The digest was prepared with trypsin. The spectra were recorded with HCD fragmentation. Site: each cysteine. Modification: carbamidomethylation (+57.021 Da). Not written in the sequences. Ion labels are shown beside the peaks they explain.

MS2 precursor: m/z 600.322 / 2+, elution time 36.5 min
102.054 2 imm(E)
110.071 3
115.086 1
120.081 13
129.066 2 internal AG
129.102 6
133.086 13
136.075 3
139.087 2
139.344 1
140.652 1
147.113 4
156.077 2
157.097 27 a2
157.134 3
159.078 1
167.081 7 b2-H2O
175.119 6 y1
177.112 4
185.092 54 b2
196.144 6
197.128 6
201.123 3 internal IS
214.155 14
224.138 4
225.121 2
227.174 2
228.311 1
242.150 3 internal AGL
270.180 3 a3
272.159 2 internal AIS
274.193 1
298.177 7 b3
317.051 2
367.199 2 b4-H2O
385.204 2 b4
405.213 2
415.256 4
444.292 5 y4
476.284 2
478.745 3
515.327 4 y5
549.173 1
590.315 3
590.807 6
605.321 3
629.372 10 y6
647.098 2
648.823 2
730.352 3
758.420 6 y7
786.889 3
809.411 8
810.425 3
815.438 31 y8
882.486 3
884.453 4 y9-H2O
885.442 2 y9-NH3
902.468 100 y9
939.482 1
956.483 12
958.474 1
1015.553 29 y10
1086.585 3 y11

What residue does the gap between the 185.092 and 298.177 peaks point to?
A gap of 113.085 fits leucine or isoleucine (L/I), residue mass 113.084.

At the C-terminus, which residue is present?
The residue is arginine (R).

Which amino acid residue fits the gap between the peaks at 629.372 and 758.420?
It works out to 129.048, which fits glutamate (E) (residue mass 129.043).

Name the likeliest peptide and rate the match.
#1 [+42.0106]-AAISGENAGLVR - confident, 99%

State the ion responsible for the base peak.
m/z 902.468 is y9: the last 9 residues (SGENAGLVR), charge 1+.

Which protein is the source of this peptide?
Inter-alpha-trypsin inhibitor heavy chain H1 (ITIH1, P19827), residues 126 to 137.